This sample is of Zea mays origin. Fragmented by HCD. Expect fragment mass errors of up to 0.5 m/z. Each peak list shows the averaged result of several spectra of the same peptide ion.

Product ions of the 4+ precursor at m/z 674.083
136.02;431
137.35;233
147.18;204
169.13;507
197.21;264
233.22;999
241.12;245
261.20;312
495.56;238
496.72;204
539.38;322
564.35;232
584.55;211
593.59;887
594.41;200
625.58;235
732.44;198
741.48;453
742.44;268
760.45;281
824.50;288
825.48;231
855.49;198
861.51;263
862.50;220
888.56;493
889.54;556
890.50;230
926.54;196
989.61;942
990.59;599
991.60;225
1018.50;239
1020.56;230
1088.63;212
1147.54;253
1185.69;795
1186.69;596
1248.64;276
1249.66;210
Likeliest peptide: LFYERDPVEEETPVTFSDHAAIK
Assignment confidence: fairly confident, 90%
Calculated mass: 2692.3021 Da
Share of listed intensity explained: 61%
Bond coverage: 9 of 22
Order not shown by the fragments: L1-F2, Y3-D6, P7-T12, S17-D18, H19-I22
Ions assigned: 136.02 imm. Y, 147.18 y1+, 233.22 a2+, 261.20 b2+, 495.56 y9++, 539.38 y5+, 584.55 y11-H2O++, 593.59 y11++, 741.48 y7+, 742.44 y7+ isotope, 824.50 b6+, 888.56 y8+, 926.54 y17-H2O++, 989.61 y9+, 990.59 y9+ isotope, 1020.56 b8+ or b17++, 1088.63 y10+, 1185.69 y11+, 1186.69 y11+ isotope